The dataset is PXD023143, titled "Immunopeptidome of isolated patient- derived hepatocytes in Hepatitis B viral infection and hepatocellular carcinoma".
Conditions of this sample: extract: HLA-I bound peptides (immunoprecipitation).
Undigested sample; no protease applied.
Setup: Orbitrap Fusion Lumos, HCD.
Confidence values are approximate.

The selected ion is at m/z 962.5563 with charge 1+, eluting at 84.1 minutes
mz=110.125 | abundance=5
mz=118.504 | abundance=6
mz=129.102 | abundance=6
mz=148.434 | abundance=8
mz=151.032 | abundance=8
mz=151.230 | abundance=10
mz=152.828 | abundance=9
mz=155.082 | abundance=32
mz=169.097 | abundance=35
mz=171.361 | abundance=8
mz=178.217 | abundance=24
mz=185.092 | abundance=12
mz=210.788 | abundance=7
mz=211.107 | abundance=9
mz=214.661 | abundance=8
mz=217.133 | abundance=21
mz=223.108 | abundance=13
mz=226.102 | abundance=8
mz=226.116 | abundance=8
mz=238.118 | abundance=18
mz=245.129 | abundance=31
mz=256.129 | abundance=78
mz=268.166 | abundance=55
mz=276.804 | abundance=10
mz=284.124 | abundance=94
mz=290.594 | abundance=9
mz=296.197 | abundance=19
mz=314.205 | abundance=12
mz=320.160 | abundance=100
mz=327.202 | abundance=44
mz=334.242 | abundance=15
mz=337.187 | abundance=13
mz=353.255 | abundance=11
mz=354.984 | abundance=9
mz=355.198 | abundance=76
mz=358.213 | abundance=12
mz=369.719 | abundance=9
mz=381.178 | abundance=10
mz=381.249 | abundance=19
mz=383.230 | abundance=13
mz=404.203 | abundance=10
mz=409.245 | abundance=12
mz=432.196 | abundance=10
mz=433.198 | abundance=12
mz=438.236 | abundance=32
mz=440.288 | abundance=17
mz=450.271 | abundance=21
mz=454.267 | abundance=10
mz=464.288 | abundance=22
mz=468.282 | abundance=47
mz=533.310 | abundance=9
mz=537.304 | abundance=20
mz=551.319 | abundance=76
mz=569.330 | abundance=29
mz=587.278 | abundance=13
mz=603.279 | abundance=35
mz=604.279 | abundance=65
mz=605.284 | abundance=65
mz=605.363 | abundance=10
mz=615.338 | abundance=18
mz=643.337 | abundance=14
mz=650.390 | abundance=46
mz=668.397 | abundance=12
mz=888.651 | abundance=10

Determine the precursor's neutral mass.
Applying (m/z − 1.00728) × 1 yields 961.549 Da.

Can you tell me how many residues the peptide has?
9 amino acid residues.

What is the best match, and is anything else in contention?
{"SPAVLTVLY": 0.99}

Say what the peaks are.
185.092 b2; 256.129 b3; 268.166 internal PAV; 296.197 internal VLT-18; 314.205 internal VLT; 327.202 a4; 337.187 b4-18; 355.198 b4; 381.249 internal PAVL; 440.288 a5; 450.271 b5-18; 468.282 b5; 551.319 b6-18; 569.330 b6; 650.390 b7-18; 668.397 b7

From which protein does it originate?
Sialoadhesin (SIGLEC1, Q9BZZ2), residues 588 to 596.